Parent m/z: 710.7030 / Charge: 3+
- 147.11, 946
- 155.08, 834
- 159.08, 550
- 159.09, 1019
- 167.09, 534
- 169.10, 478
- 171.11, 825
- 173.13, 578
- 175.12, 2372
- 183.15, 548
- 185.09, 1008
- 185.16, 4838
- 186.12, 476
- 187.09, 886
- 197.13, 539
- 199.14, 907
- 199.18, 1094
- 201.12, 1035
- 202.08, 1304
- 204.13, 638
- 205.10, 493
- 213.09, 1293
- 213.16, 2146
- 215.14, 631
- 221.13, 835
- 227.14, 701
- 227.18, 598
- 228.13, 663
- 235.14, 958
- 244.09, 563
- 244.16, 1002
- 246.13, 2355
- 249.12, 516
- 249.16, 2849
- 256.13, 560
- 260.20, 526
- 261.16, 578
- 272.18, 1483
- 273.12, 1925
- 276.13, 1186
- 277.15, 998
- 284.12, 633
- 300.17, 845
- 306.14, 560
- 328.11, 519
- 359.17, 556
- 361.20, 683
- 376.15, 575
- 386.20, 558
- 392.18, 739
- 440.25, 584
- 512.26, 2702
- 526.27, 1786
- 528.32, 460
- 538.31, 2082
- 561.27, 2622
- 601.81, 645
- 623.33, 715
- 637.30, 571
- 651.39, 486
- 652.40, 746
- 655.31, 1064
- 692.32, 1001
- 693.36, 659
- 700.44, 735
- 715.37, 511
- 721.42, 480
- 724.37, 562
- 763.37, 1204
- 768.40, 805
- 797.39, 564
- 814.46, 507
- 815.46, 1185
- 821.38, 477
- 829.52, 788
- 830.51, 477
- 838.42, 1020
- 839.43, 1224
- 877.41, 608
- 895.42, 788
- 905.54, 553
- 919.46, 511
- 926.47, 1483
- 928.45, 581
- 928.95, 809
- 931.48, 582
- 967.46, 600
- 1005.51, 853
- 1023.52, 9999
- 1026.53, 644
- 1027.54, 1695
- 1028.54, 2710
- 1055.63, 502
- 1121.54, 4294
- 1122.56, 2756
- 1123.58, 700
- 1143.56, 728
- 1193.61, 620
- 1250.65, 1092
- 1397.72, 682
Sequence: VLSNAFTFGAVPSAIEH(+57.02)AGGK
ID confidence: moderate
Measured neutral mass: 2129.087 Da
Marked peaks:
y1: 147.11
a2: 185.16
y2-H2O: 186.12
y2: 204.13
b2: 213.16
internal-GAV: 228.13
internal-PSA: 256.13
y3: 261.16
internal-SNA: 273.12
internal-FGA: 276.13
internal-TFG: 306.14
internal-LSNA: 386.20
y10++: 512.26
y5: 526.27
y6-H2O: 637.30
y6: 655.31
b7-H2O: 715.37
y7: 768.40
y8: 839.43
b9-H2O: 919.46
y9: 926.47
y10-H2O: 1005.51
y10: 1023.52
y13: 1250.65
y14: 1397.72

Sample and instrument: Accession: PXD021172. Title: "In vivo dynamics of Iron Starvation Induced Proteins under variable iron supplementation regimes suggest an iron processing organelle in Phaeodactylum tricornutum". In terms of species, the sample is from Phaeodactylum tricornutum. The study follows the in vivo localisation of fluorescently tagged iron starvation induced proteins in the diatom Phaeodactylum tricornutum under different iron sources and iron status. A global proteomic analysis compared iron-deficient cells with iron-deficient cells exposed to the siderophore-analogue gallium-desferrichrome (Ga(III)-DFCH) to identify cellular responses to siderophores. Experimental condition: material: cells. Proteins were cut into peptides with trypsin. Mass spectrometer used: Q Exactive Plus.